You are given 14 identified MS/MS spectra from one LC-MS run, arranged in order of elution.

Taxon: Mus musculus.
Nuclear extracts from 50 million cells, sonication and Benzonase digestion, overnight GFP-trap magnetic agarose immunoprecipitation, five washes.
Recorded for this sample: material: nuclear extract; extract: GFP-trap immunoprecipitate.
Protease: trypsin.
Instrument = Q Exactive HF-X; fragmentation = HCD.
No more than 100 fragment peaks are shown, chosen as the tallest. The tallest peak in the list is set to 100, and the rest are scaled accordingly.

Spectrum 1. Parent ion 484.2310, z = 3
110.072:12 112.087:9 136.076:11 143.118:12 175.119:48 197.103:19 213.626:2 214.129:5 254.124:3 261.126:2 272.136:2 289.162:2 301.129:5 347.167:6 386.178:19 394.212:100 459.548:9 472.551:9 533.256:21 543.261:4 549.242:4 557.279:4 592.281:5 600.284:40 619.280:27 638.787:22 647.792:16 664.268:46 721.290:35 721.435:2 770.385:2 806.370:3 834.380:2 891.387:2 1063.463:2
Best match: GRGDYDGIGGRGDR
ID confidence: 99%
Error: +0.2 ppm
Peak labels:
175.12  y1
347.17  y3
394.21  y8 2+
533.26  y10 2+
619.28  y12 2+
214.13  b2
386.18  b4
549.24  b5
664.27  b6
721.29  b7
834.38  b8
891.39  b9
638.79  b13 2+
272.14  y2-H2O
543.26  y5-NH3
600.28  y6-NH3
770.39  y8-NH3
197.10  b2-NH3
254.12  b3-NH3
112.09  imm R-NH3
136.08  imm Y

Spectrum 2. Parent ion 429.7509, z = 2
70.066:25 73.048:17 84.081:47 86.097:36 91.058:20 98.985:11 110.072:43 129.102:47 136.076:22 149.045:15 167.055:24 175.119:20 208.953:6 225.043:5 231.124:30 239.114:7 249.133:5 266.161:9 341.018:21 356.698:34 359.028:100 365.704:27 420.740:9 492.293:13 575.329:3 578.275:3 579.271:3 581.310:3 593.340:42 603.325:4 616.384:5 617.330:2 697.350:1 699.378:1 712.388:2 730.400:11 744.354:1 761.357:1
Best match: KHTIFGR
ID confidence: 99%
Error: +0.1 ppm
Peak labels:
175.12  y1
492.29  y4
593.34  y5
730.40  y6
365.70  y6 2+
266.16  b2
575.33  y5-H2O
712.39  y6-H2O
356.70  y6-H2O 2+
249.13  b2-NH3
84.08  imm K-NH3
86.10  imm L/I
110.07  imm H

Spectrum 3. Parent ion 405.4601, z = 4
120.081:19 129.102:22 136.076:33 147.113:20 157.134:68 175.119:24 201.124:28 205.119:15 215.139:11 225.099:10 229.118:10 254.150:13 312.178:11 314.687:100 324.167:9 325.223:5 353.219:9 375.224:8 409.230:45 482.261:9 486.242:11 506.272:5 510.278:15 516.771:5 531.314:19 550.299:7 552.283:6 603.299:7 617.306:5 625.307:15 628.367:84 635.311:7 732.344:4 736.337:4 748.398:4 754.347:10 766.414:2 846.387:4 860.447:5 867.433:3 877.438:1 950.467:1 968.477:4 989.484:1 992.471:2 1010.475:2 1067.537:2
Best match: VEVSHVTLEDTPHR
ID confidence: 99%
Error: +0.1 ppm
Peak labels:
175.12  y1
312.18  y2
409.23  y3
205.12  y3 2+
510.28  y4
625.31  y5
754.35  y6
867.43  y7
968.48  y8
229.12  b2
552.28  b5
736.34  y6-H2O
950.47  y8-H2O
201.12  a2
324.17  internal VSH

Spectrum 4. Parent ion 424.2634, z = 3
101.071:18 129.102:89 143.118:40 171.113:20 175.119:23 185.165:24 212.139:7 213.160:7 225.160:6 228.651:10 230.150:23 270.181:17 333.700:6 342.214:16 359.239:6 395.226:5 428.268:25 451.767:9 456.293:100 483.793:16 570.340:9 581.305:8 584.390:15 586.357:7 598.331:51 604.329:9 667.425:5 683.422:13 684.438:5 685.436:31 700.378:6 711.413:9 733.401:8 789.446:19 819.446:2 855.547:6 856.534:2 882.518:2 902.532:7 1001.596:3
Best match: VGLVIGKGGETIK
ID confidence: 90%
Error: +2.1 ppm
Peak labels:
604.33  y6
789.45  y8
395.23  y8 2+
902.53  y9
451.77  y9 2+
1001.60  y10
586.36  y12 2+
270.18  b3
129.10  a2
Likely co-fragmented peptide: VLRDNIQGITKPAIR, charge 4, m/z 424.26; its peaks: y1 175.12, b2 213.16, y3 359.24, y4 456.29, y5 584.39, b5 598.33, y6 685.44, b6 711.41

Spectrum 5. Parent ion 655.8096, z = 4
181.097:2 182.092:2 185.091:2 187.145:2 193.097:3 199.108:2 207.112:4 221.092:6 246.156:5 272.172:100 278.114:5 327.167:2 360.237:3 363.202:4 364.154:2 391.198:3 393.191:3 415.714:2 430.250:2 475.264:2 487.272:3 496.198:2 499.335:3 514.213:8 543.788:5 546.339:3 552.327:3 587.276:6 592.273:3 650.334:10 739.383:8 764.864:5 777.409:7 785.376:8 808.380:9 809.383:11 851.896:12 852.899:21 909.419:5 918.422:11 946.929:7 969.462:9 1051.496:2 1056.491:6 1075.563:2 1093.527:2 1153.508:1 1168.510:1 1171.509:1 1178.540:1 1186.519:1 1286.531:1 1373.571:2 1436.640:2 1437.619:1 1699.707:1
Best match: YGGLKMPTQSDEEKSPSPTAEDPR
ID confidence: 90%
Error: -1.1 ppm
Peak labels:
272.17  y2
587.28  y5
785.38  y7
393.19  y7 2+
969.46  y9
1056.49  y10
221.09  b2
278.11  b3
391.20  b4
650.33  b6
1178.54  b11
1436.64  b13
918.42  b17 2+
415.71  b8-H2O 2+
909.42  b17-H2O 2+
193.10  a2
363.20  a4
181.10  internal PT-H2O
185.09  internal SP
199.11  internal PT
327.17  internal PTQ
430.25  internal GLKM
514.21  internal PTAED

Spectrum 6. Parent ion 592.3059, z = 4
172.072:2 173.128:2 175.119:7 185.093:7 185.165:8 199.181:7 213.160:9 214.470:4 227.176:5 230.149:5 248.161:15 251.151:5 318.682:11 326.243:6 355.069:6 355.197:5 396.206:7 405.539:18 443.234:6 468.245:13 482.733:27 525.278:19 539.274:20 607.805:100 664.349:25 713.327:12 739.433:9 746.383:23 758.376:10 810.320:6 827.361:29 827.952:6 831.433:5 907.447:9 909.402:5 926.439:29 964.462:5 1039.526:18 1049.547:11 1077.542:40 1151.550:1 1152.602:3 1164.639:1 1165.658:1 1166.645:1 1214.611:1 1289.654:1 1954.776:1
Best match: AADRIHQDGIHILVNMNGYTK
ID confidence: 99%
Error: -0.7 ppm
Peak labels:
248.16  y2
468.25  y4
713.33  y6
827.36  y7
926.44  y8
1039.53  y9
1152.60  y10
1289.65  y11
664.35  b6
907.45  b8
964.46  b9
482.73  b9 2+
1077.54  b10
539.27  b10 2+
1214.61  b11
607.81  b11 2+
405.54  b11 3+
443.23  b12 3+
230.15  y2-H2O
909.40  y8-NH3
1049.55  a10
172.07  internal NG
185.17  internal LV-CO
199.18  internal IL-CO
213.16  internal LV
227.18  internal IL
251.15  internal IH
326.24  internal ILV

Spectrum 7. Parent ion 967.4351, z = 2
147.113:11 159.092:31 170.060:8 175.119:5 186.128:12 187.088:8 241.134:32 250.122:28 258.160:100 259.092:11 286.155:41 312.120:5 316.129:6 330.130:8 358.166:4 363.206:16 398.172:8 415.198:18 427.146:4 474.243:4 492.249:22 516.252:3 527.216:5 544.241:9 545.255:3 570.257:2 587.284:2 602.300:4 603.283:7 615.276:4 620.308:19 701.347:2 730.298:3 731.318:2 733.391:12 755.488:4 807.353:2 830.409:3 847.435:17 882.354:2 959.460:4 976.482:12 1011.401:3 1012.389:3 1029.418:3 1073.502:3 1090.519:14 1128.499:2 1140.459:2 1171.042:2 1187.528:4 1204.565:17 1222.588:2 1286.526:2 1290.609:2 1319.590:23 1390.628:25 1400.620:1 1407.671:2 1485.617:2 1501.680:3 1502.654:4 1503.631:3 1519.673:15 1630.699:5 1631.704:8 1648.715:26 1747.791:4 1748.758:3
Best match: WVEEADNNENLQEICK
ID confidence: 99%
Error: +1.7 ppm
Peak labels:
147.11  y1
250.12  y2
363.21  y3
492.25  y4
620.31  y5
733.39  y6
847.44  y7
976.48  y8
1090.52  y9
1204.57  y10
1319.59  y11
1390.63  y12
1519.67  y13
1648.72  y14
1747.79  y15
286.16  b2
415.20  b3
544.24  b4
615.28  b5
730.30  b6
474.24  y4-H2O
602.30  y5-H2O
603.28  y5-NH3
830.41  y7-NH3
1073.50  y9-NH3
1187.53  y10-NH3
1502.65  y13-NH3
1630.70  y14-H2O
258.16  a2
587.28  a5
259.09  internal EE
312.12  internal EEA-H2O
330.13  internal EEA
159.09  imm W
1631.70  y14-H2O 13C

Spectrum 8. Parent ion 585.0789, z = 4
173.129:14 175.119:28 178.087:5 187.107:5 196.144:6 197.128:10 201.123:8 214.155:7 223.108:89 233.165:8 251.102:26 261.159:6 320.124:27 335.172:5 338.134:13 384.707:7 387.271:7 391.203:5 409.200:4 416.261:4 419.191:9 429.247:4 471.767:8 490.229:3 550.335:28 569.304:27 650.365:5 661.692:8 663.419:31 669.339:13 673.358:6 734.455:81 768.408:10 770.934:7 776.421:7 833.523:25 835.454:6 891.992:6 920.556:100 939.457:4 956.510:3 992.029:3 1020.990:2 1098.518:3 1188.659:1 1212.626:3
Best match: QLIAELENKNREILQEIQR
ID confidence: 90%
Error: +2.3 ppm
Peak labels:
175.12  y1
416.26  y3
673.36  y5
770.93  y12 2+
835.45  y13 2+
891.99  y14 2+
956.51  y15 2+
992.03  y16 2+
661.69  y16 3+
776.42  b13 2+
214.16  a2
Likely co-fragmented peptide: SYSVALYLVR, charge 2, m/z 585.83; its peaks: b2 251.10, b3 338.13, y3 387.27, y4 550.34, y5 663.42, y6 734.46, y7 833.52, y8 920.56

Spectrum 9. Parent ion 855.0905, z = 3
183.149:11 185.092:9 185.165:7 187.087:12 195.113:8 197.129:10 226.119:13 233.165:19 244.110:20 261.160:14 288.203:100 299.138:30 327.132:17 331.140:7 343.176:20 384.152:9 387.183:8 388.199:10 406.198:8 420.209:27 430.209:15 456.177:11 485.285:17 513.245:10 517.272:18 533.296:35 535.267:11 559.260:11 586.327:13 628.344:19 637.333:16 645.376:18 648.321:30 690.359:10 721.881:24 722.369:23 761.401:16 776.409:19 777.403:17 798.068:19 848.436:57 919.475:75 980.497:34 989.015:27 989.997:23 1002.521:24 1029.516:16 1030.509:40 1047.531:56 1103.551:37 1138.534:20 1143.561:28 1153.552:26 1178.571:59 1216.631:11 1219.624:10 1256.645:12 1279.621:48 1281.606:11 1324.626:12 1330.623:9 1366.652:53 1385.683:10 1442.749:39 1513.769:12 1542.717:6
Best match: TAGNGWFGMKAPELTDELKNDLR
ID confidence: 90%
Error: -1.6 ppm
Peak labels:
288.20  y2
517.27  y4
645.38  y5
1002.52  y8
1103.55  y9
1216.63  y10
1442.75  y12
721.88  y12 2+
1513.77  y13
989.02  y17 2+
1138.53  b21 2+
628.34  y5-NH3
980.50  y17-NH3 2+
327.13  b4-NH3
384.15  b5-NH3
388.20  internal GMKA

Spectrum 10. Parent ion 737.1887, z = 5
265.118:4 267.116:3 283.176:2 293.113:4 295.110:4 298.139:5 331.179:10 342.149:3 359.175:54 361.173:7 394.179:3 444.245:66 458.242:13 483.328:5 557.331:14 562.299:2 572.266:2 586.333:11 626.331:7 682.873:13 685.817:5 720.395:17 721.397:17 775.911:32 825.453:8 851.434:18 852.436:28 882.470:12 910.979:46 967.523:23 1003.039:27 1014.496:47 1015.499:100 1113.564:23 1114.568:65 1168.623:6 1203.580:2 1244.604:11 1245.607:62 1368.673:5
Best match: ILKQPATQSDTYSMLALGNVWLQTLHQPTRDR
ID confidence: 90%
Error: -0.7 ppm
Peak labels:
562.30  y9 2+
626.33  y10 2+
682.87  y11 2+
775.91  y12 2+
825.45  y13 2+
882.47  y14 2+
910.98  y15 2+
967.52  y16 2+
1003.04  y17 2+
1168.62  y20 2+
483.33  b4
Likely co-fragmented peptide: NLMVYMYLPEAK, charge 2, m/z 736.37; its peaks: b3 359.18, y4 444.25, b4 458.24, y5 557.33, y6 720.40, y7 851.43, y8 1014.50, y9 1113.56, y10 1244.60

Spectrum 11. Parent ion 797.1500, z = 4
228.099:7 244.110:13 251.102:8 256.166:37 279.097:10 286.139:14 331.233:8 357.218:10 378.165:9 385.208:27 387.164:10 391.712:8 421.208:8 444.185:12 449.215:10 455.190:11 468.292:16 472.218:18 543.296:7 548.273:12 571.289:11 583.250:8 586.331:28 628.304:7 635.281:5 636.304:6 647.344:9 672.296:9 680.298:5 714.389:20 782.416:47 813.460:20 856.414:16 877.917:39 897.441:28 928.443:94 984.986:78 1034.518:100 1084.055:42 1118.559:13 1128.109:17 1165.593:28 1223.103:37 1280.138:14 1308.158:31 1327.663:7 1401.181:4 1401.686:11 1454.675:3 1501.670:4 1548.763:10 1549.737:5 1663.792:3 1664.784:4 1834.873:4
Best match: AIAEWGLDYVVLTSVDRDDVADGGAEHIAK
ID confidence: 99%
Error: +1.0 ppm
Peak labels:
331.23  y3
468.29  y4
782.42  y8
391.71  y8 2+
897.44  y9
877.92  y17 2+
928.44  y18 2+
984.99  y19 2+
1034.52  y20 2+
1084.06  y21 2+
1165.59  y22 2+
1223.10  y23 2+
1308.16  y25 2+
1401.18  y26 2+
256.17  b3
385.21  b4
571.29  b5
628.30  b6
856.41  b8
1118.56  b10
1548.76  y29-H2O 2+
543.30  a5
244.11  internal WG
251.10  internal DY-CO
279.10  internal DY
286.14  internal GLD
378.17  internal DYV
387.16  internal AEW
444.19  internal AEWG
472.22  internal WGLD
1401.69  y26 2+ 13C

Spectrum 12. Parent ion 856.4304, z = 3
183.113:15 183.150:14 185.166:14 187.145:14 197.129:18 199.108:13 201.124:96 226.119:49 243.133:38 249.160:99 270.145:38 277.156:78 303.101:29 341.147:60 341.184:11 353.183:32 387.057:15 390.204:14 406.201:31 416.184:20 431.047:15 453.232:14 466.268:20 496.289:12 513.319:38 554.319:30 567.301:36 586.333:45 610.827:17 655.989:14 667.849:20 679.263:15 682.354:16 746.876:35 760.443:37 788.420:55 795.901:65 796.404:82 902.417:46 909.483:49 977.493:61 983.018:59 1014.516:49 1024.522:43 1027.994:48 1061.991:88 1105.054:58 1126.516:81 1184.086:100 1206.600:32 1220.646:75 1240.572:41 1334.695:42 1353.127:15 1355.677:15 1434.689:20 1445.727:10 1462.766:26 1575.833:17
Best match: SLSADEFEILQNPVKESNIMFR
ID confidence: 90%
Error: -1.7 ppm
Peak labels:
453.23  y3
1024.52  y8
1220.65  y10
610.83  y10 2+
1334.70  y11
667.85  y11 2+
1575.83  y13
788.42  y13 2+
909.48  y15 2+
983.02  y16 2+
1105.05  y18 2+
1184.09  y20 2+
201.12  b2
1445.73  y12-NH3
183.11  b2-H2O
270.15  b3-H2O
341.18  b4-H2O
390.20  internal FEI

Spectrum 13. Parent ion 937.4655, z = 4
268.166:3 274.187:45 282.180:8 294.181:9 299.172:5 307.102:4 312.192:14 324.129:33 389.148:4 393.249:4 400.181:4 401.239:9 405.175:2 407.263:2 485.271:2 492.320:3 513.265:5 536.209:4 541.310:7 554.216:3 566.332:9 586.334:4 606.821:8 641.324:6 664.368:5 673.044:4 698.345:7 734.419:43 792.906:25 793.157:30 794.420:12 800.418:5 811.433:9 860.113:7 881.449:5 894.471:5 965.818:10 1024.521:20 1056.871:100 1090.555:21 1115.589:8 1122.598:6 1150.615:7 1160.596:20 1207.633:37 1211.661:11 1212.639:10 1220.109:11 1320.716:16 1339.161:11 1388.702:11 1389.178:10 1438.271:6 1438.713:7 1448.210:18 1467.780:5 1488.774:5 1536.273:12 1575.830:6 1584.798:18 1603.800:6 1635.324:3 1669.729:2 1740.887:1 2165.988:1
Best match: LQGELRPSFSPYLSPDSSTPYNTSLAGAPM[+15.9949]PVTHL
ID confidence: 90%
Error: +0.8 ppm
Peak labels:
566.33  y5
881.45  y8
1122.60  y11
1603.80  y30 2+
299.17  b3
1115.59  b10
1212.64  b11
606.82  b11 2+
1488.77  b13
1575.83  b14

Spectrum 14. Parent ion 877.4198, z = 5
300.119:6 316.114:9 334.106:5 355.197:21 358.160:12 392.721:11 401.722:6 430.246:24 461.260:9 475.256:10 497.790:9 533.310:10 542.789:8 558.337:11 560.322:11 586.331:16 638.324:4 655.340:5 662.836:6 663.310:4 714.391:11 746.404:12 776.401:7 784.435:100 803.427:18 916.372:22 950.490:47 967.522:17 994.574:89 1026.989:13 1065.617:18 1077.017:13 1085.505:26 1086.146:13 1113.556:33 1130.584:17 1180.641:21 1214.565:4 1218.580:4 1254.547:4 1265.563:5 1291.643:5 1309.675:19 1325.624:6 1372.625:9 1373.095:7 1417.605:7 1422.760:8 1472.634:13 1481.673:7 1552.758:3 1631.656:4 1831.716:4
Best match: QVLVHWGFYPDSYDTWVHSNDVDAEIEDAPIPEKPWK
ID confidence: 90%
Error: +0.7 ppm
Peak labels:
430.25  y3
558.34  y4
784.44  y6
392.72  y6 2+
994.57  y8
497.79  y8 2+
1065.62  y9
533.31  y9 2+
1180.64  y10
1309.68  y11
655.34  y11 2+
1422.76  y12
776.40  y13 2+
1077.02  y19 2+
967.52  b8
1130.58  b9
1291.64  y11-H2O
560.32  b5-NH3
746.40  b6-NH3
803.43  b7-NH3
401.72  b7-H2O 2+
950.49  b8-NH3
475.26  b8-H2O 2+
1113.56  b9-NH3
1325.62  b11-NH3
662.84  b11-H2O 2+
663.31  b11-NH3 2+
1265.56  b21-NH3 2+
1372.63  b23-NH3 2+
1472.63  b25-NH3 2+
300.12  internal PDS
316.11  internal DAE
355.20  internal PEK
358.16  internal IED